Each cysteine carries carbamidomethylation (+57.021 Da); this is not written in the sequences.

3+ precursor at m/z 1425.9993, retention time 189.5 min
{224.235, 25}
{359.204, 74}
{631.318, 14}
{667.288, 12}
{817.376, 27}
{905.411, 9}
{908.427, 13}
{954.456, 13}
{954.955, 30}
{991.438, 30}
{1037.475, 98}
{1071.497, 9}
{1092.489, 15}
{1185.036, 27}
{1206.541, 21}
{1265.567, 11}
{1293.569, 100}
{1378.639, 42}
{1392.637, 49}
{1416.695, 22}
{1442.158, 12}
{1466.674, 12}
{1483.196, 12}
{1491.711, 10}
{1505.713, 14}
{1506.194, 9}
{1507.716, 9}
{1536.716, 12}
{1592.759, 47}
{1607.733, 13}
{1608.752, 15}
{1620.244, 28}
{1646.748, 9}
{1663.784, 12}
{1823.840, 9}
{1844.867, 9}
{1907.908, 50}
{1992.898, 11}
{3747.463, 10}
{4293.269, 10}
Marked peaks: y3 = 359.20 | y6 = 631.32 | y8 = 817.38 | y10 = 991.44 | y11 = 1092.49 | y12 = 1206.54 | y13 = 1293.57 | y14 = 1392.64 | y15 = 1505.71 | y16 = 1592.76 | y17 = 1663.78 | y19 = 1907.91 | y19 2+ = 954.46 | b5 = 667.29 | b7 = 908.43 | b8 = 1037.48 | b10 = 1265.57 | b11 = 1378.64 | b13 = 1536.72 | b14 = 1607.73 | b17 = 1992.90 | b26 2+ = 1442.16 | b27 2+ = 1491.71 | y17-NH3 = 1646.75 | b27-NH3 2+ = 1483.20 | y19 2+ 13C = 954.96
Top candidate: RMYTDIQEPMLSAAQEQFGGNPFASLVSNTSSGEGSQPSR with an M+1 precursor
Certainty: favoured, 70%
Close rivals: RMYTDIQEPMLSAAQEQFGGN[+0.9840]PFASLVSNTSSGEGSQPSR - outside chance, 15%; none of these - outside chance, 15%
Taxon: Homo sapiens; Observed mass: 4274.976 Da (M+1 peak)

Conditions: Sampled organism(s): Homo sapiens. Recorded for this sample: material: cells; strain: 143B.TK- and its rho0 derivative (mixed); method: SILAC labelling, Q Exactive; silac mix: rho0 cells versus parental 143B.TK- cells. Digestion protease: trypsin. The fragments were produced by HCD.